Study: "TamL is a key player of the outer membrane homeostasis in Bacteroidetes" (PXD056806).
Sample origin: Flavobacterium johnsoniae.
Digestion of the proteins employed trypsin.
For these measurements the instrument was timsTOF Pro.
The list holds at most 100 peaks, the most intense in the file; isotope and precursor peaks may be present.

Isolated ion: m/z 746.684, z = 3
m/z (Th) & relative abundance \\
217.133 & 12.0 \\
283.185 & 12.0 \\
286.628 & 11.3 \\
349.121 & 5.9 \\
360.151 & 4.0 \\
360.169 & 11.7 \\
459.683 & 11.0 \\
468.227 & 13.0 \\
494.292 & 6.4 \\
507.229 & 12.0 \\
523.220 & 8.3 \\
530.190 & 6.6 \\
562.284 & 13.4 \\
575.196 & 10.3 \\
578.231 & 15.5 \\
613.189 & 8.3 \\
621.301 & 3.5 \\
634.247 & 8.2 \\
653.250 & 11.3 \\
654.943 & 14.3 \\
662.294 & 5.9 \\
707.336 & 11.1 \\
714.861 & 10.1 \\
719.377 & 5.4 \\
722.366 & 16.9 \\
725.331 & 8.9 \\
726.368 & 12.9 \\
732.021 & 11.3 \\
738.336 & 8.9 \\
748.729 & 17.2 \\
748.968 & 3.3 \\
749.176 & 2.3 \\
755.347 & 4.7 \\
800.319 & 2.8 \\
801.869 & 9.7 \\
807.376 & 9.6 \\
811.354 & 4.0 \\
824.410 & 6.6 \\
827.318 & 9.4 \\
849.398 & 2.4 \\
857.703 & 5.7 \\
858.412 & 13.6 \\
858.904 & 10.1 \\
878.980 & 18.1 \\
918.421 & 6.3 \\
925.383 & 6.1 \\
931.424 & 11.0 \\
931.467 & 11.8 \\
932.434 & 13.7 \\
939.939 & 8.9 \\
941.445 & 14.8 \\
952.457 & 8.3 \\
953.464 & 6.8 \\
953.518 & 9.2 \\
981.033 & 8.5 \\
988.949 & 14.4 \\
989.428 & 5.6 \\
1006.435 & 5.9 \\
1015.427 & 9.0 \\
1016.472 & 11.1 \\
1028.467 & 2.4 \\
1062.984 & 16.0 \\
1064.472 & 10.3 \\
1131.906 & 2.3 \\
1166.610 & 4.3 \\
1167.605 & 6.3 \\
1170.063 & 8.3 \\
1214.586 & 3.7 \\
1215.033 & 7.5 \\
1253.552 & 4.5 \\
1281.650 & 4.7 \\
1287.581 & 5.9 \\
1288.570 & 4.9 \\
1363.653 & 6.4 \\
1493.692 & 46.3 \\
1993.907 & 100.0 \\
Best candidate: IMDYSNSFNTLQVYSHYR (prob. 99%)
Modifications: none | Intensity explained: 35% | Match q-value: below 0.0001 | Organism: Flavobacterium johnsoniae | Stretches of unproven order: S5-N9, T10-L11, S15-R18
Fragment assignments: 217.133 [a2+] | 468.227 [y7-NH3++] | 523.220 [b4+] | 562.284 [y4+] | 707.336 [y5-H2O+] | 725.331 [y5+] | 807.376 [y6-NH3+] | 824.410 [y6+] | 849.398 [y14-H2O++] | 858.412 [y14++] | 931.424 [y15-NH3++] | 939.939 [y15++] | 952.457 [y7+] | 953.464 [y7+ isotope] | 988.949 [y16-NH3++] | 1062.984 [y17++] | 1166.610 [y9+] | 1167.605 [y9+ isotope] | 1993.907 [y16+]